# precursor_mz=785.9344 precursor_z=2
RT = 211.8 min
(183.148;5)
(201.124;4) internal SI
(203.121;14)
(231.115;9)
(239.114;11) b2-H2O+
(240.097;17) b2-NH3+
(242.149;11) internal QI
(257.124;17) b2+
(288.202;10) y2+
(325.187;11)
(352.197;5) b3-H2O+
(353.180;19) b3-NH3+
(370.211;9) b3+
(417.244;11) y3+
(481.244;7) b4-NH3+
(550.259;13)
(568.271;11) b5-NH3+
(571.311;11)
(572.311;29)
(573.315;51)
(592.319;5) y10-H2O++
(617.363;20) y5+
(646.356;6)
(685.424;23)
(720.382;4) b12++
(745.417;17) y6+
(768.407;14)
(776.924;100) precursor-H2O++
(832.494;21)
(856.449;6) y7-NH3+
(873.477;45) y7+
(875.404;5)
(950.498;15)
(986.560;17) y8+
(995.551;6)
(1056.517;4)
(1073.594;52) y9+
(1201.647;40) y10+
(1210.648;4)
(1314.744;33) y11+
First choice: QQIQSIQQSIERL
How sure: 99%
Other contenders: none found
Modified residues: none; Mass error: +4.3 ppm; Intensity explained: 66%; Taxon: Homo sapiens

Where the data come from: This one is from Homo sapiens. Experimental condition: material: cell lysate tryptic digest; method: 1D RP UHPLC-MS/MS, 480 min gradient. Fragmentation by HCD.